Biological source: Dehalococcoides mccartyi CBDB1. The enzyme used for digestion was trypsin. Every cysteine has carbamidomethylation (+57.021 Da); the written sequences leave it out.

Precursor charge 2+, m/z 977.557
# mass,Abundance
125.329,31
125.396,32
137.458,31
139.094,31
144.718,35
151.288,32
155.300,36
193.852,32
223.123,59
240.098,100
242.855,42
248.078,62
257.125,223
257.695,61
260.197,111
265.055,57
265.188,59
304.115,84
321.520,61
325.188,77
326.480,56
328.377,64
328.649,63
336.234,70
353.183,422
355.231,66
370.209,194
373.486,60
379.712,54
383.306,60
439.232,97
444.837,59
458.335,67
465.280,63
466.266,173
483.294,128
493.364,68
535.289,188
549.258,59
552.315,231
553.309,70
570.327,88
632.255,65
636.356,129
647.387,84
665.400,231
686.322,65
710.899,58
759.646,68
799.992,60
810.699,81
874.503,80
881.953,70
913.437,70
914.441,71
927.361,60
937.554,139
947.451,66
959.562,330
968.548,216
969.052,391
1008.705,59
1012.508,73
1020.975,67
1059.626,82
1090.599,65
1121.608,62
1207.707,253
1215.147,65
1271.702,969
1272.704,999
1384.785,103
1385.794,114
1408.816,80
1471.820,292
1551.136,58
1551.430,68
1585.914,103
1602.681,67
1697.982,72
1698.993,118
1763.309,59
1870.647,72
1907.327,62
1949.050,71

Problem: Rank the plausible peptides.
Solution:
* QQLLSLPDVQM(+15.99)VQVVKI (confidence 99%)

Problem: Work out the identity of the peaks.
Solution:
m/z 240.098: b2-17
m/z 257.125: b2
m/z 260.197: y2
m/z 353.183: b3-17
m/z 370.209: b3
m/z 458.335: y4
m/z 465.280: b4-18
m/z 466.266: b4-17
m/z 483.294: b4
m/z 552.315: b5-18
m/z 570.327: b5
m/z 636.356: y11^2
m/z 665.400: b6-18
m/z 686.322: int(PDVQM(+15.99)V)
m/z 968.548: precursor-18^2
m/z 969.052: precursor-17^2
m/z 1059.626: y9
m/z 1207.707: y11-64
m/z 1271.702: y11
m/z 1272.704: y11 13C
m/z 1384.785: y12
m/z 1385.794: y12 13C
m/z 1471.820: y13
m/z 1697.982: y15
m/z 1698.993: y15 13C